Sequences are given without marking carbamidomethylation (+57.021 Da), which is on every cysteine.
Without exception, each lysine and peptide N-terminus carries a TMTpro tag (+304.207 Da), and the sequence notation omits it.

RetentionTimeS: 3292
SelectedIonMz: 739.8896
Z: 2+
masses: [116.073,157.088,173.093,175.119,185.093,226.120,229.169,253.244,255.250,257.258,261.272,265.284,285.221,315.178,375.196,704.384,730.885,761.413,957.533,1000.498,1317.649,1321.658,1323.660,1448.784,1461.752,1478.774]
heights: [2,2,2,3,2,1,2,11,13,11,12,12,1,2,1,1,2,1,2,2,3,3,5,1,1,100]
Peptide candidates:
#1 SSPQGLTEAER (prob. 90%)
Mods: only the fixed ones
Precursor error: -3.4 ppm
Backbone bonds with an ion: 5 of 10
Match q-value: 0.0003
Order not shown by the fragments: S1-S2, P3-Q4, L6-E8, A9-E10
Labelled peaks:
175.12 y1 +R
375.20 y3 +AE
1000.50 y9
704.38 b4
761.41 b5 +G
957.53 b7-H2O
730.89 parent-H2O^2
1478.77 parent

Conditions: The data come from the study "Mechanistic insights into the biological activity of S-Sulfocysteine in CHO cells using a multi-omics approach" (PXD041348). The specimen is from Cricetulus griseus. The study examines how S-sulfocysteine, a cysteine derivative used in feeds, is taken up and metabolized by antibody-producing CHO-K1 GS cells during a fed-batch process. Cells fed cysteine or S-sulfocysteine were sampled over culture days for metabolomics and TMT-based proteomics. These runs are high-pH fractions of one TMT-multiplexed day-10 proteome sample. Experimental condition: run type: fraction series; strain: CHO-K1 GS; material: cells; extract: tryptic peptides, high pH reversed-phase fraction; fraction: fraction 1. Proteins were digested with trypsin. The experiment used timsTOF Pro as its mass spectrometer.